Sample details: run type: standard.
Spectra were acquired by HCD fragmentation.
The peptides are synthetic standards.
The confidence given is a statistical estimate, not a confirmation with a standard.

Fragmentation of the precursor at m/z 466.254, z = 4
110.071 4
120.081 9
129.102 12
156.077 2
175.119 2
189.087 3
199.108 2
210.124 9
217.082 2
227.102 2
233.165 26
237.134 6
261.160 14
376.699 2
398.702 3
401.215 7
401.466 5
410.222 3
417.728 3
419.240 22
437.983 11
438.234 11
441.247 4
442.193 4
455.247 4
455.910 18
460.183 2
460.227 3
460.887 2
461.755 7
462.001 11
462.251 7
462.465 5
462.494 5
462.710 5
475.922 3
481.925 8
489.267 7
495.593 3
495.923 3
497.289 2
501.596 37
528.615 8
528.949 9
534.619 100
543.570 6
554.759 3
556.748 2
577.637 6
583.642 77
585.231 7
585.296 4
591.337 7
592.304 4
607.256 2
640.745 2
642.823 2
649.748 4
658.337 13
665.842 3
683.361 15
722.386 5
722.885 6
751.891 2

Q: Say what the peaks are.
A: 175.12 is y1+ +R, 419.24 is y3+ +PF, 210.12 is y3++, 417.73 is y7++, 410.22 is y10+++ +RTH, 683.36 is y11++ +H, 455.91 is y11+++, 751.89 is y12++ +H, 501.60 is y12+++, 534.62 is y13+++ +V, 401.22 is y13++++, 583.64 is y14+++ +F, 437.98 is y14++++, 261.16 is b2+ +LF, 497.29 is b4+ +VH, 658.34 is b11++, 722.39 is b12++ +K, 481.93 is b12+++, 233.17 is a2+, 461.76 is prec-H2O++++, 462.00 is prec-NH3++++, 237.13 is int VH, 110.07 is imm. H, 120.08 is imm. F, 401.47 is y13++++ iso1, 438.23 is y14++++ iso1, 462.25 is prec-NH3++++ iso1, 722.89 is b12++ iso1

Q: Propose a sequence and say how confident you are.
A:
1. LFVHHRTHTGEKPFR, 99%